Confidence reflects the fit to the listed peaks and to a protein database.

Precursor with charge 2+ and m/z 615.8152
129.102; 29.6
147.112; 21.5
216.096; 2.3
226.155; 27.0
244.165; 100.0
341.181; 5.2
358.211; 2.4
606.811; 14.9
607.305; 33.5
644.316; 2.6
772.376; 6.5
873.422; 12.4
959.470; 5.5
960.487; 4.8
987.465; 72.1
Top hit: NRELMGATNPK
Reliability: confident, 99%
Mass error: -2.3 ppm
Matched intensity: 100%
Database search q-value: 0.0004
Protein's organism: Pseudomonas putida
Neutral mass: 1229.616 Da
Peak annotations: 244.17 [y2], 987.47 [b9], 607.31 [precursor-NH3++], 129.10 [y1-H2O], 226.16 [y2-H2O], 147.11 [y1], 606.81 [precursor-H2O++], 873.42 [b8], 772.38 [b7], 959.47 [a9], 341.18 [y3-NH3], 960.49 [y9], 644.32 [b5], 358.21 [y3], 216.10 [internal TN]

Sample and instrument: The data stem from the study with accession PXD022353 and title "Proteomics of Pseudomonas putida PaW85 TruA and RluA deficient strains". The sample under study is from Pseudomonas putida KT2440. The sample: strain: PaW85 (KT2440 isogenic); material: whole cells; genotype: truA deletion; medium: M9 glucose + casamino acids; time: mid-log phase. Digestion enzyme: trypsin. Mass spectrometer: LTQ Orbitrap XL.